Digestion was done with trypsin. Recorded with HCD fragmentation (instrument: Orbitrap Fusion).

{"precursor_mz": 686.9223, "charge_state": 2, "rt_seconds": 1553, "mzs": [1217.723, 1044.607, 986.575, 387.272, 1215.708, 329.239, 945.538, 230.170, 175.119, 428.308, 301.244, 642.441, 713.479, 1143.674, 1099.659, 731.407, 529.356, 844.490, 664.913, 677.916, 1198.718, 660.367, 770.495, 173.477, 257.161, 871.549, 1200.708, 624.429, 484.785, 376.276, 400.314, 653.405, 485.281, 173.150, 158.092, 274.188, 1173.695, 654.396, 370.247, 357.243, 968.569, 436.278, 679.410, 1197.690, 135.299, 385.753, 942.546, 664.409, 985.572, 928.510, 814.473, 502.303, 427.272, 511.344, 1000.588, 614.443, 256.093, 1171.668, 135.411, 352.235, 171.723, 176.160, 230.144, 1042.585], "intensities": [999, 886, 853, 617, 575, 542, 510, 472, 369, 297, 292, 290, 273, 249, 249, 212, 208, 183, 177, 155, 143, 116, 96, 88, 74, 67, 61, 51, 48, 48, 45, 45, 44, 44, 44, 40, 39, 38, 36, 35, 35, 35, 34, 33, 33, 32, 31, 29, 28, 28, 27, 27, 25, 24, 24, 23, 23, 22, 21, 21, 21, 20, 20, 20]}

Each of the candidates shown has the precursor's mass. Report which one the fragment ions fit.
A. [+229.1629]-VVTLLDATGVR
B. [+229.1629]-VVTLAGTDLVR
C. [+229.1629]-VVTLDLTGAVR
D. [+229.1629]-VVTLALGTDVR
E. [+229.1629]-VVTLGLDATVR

Answer: B
Ion matches (b and y): 12 for A, 19 for B, 12 for C, 14 for D and 12 for E.

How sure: 99%
Fragment matches: 175.119 = y1+, 274.188 = y2+, 387.272 = y3+, 502.303 = y4+, 660.367 = y6+, 731.407 = y7+, 844.490 = y8+, 945.538 = y9+, 1044.607 = y10+, 329.239 = b1+, 428.308 = b2+, 529.356 = b3+, 642.441 = b4+, 713.479 = b5+, 770.495 = b6+, 871.549 = b7+, 986.575 = b8+, 1099.659 = b9+, 1198.718 = b10+, 158.092 = y1-NH3+, 257.161 = y2-NH3+, 370.247 = y3-NH3+, 928.510 = y9-NH3+, 511.344 = b3-H2O+, 624.429 = b4-H2O+, 968.569 = b8-H2O+, 301.244 = a1+, 400.314 = a2+, 614.443 = a4+, 677.916 = prec-H2O++, 230.170 = whole tag